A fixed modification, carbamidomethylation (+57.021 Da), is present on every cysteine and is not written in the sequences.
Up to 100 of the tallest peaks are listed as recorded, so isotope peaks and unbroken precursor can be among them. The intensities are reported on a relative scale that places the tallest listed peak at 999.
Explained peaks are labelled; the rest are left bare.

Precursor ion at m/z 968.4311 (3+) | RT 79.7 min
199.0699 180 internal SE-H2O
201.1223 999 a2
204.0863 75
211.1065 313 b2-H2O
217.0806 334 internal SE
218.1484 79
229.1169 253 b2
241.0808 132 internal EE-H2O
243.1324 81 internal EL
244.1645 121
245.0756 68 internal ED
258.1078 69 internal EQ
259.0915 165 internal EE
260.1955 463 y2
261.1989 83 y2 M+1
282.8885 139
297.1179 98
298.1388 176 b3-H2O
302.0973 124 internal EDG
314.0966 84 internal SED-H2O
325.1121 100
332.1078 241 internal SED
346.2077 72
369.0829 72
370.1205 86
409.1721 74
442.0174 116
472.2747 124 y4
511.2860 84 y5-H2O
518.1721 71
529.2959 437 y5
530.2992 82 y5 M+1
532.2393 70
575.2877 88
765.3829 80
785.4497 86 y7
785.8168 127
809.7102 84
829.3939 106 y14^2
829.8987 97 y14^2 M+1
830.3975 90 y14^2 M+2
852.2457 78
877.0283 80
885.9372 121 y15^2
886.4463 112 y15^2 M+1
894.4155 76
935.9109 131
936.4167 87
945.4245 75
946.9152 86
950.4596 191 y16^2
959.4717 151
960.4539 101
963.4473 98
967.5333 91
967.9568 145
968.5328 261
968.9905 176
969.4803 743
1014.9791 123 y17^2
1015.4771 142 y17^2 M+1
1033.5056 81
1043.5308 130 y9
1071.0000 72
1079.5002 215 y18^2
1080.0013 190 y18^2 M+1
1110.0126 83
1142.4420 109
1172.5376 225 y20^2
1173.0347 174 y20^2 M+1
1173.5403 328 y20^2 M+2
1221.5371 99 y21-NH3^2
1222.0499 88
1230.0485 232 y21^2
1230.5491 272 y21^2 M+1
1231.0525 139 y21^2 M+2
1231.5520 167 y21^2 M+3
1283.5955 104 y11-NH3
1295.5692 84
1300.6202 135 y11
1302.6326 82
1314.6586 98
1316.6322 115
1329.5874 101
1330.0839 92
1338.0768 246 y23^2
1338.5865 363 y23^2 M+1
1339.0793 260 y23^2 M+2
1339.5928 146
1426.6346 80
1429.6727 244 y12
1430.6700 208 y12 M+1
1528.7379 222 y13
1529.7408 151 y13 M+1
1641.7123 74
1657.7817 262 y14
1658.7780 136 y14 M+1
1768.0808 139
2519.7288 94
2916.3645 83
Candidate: EVSEDGEEEELEVEQEEEQKGPDLK
Chance of being right: 99%
Modifications: none
Molecular formula: C119H187N29O55
Calculated mass: 2902.2727 Da
Precursor error: -0.4 ppm
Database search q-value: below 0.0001
Neutral mass: 2902.271 Da

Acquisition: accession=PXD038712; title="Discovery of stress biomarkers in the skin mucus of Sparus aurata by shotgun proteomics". Organism: Sparus aurata. Conditions of this sample: material: skin mucus; treatment: hypoxia. Digested with trypsin. Data acquired on Q Exactive.